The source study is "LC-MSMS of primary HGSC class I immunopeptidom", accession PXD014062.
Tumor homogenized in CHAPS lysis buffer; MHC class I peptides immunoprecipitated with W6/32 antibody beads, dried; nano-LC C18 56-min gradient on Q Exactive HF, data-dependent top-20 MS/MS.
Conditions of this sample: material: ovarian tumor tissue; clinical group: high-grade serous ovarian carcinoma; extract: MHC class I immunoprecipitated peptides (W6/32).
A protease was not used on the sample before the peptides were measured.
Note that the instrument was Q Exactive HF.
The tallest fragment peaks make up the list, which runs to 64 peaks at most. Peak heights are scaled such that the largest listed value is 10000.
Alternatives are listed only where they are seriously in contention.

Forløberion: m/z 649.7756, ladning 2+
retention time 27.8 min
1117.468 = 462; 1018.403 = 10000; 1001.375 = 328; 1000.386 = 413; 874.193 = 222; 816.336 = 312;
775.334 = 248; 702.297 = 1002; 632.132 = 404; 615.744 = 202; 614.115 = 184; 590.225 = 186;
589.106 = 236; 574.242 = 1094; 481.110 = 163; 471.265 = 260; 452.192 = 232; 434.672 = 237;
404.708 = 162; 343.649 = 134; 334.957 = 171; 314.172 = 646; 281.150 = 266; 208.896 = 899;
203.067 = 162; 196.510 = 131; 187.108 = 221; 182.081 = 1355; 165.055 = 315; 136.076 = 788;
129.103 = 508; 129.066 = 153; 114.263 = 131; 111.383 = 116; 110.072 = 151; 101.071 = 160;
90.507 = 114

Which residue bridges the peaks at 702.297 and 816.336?
It works out to 114.039, which fits asparagine (N) (residue mass 114.043).

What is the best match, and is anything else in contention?
RMNGDQNSDVY
Probability: 99%

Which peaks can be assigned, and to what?
- immonium Q, 101.071
- immonium Y, 136.076
- y1, 182.081
- int(SD), 203.067
- y2, 281.150
- b8^2+, 452.192
- b5, 574.242
- b6, 702.297
- b7, 816.336
- b9-H2O, 1000.386
- b9-NH3, 1001.375
- b9, 1018.403
- b10, 1117.468

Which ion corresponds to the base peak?
It is b9 at m/z 1018.403: the first 9 residues (RMNGDQNSD), charge 1+.